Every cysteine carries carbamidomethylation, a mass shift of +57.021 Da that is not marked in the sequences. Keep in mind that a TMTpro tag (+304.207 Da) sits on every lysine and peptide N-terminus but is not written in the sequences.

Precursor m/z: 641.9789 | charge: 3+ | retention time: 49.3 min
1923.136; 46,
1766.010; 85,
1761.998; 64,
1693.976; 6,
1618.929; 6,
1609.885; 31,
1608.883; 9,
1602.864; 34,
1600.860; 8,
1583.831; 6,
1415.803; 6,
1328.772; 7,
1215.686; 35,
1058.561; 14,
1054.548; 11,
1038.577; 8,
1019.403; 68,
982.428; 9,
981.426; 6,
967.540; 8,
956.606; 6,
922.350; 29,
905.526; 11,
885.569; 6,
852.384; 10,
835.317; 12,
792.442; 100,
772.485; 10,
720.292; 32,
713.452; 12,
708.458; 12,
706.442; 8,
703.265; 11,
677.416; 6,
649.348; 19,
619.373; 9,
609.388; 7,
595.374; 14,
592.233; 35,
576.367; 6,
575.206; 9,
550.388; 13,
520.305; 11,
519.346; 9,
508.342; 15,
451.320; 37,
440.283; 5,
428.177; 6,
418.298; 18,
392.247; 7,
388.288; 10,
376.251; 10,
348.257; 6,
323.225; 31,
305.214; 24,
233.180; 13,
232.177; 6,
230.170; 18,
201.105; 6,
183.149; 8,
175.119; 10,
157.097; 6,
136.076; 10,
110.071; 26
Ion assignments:
y1: 175.119
tag ion: 305.214
b1: 418.298
internal PSDQ: 428.177
b2: 519.346
y4-NH3: 575.206
b3: 576.367
y4: 592.233
b4: 677.416
y5-NH3: 703.265
y5: 720.292
b5: 792.442
y6: 835.317
b6: 905.526
y7: 922.350
y8: 1019.403
Peptide candidates:
1. LTGTDIPSDQPCCR, 99%
Mods: only the fixed ones
Cleavages seen: 11 of 13
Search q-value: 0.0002
From protein: Endophilin-A3 (Sh3gl3, O35180)
Location: 278-291
Taxon: Rattus norvegicus
Order not fixed by the main ion series: P11-C13

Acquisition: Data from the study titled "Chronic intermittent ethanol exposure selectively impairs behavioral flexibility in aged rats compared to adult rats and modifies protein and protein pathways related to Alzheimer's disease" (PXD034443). The sample was prepared from Rattus norvegicus. The sample: material: hippocampus; time: aged (70 weeks old at start); tmt mix: ethanol gavage and water gavage rats; fraction: 20. Peptides were produced with trypsin as the protease. Analysis was carried out on Q Exactive HF.